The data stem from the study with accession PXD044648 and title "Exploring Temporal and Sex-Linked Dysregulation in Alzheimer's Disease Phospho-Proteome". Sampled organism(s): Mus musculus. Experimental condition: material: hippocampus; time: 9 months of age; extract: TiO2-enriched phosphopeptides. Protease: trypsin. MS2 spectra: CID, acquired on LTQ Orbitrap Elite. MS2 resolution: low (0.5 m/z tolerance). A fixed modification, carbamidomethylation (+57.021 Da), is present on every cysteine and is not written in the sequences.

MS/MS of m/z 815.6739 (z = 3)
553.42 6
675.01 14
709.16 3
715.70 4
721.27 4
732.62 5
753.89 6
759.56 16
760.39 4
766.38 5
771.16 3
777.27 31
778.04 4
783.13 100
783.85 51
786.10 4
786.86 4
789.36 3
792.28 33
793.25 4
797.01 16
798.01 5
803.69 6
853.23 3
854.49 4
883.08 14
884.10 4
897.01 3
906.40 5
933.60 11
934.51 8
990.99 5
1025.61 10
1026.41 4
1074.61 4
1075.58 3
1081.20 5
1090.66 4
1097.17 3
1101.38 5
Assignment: APES[Phospho]DTGDEDQDQERDAVFLK [98%]
Share of listed intensity explained: 54%
Cleavages seen: 8 of 20
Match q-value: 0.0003
Source protein: Erythrocyte membrane protein band 4.1 like 1 (Epb41l1, E9PV14)
Protein's organism: Mus musculus
Neutral mass: 2444.000 Da
Order not shown by the fragments: P2-E3, E9-D10, Q11-K21
Fragment annotation:
553.42 6 (?)
675.01 14 (y11^2+)
709.16 3 (?)
715.70 4 (?)
721.27 4 (?)
732.62 5 (?)
753.89 6 (?)
759.56 16 (y20-98^3+ or y19^3+)
760.39 4 (?)
766.38 5 (?)
771.16 3 (?)
777.27 31 (?)
778.04 4 (?)
783.13 100 (precursor-98^3+)
783.85 51 (?)
786.10 4 (?)
786.86 4 (?)
789.36 3 (?)
792.28 33 (y20^3+)
793.25 4 (?)
797.01 16 (y13^2+)
798.01 5 (?)
803.69 6 (?)
853.23 3 (b8)
854.49 4 (y14^2+)
883.08 14 (y15^2+)
884.10 4 (?)
897.01 3 (?)
906.40 5 (?)
933.60 11 (y16^2+)
934.51 8 (?)
990.99 5 (y17^2+)
1025.61 10 (y18-98^2+)
1026.41 4 (?)
1074.61 4 (y18^2+)
1075.58 3 (?)
1081.20 5 (?)
1090.66 4 (?)
1097.17 3 (?)
1101.38 5 (?)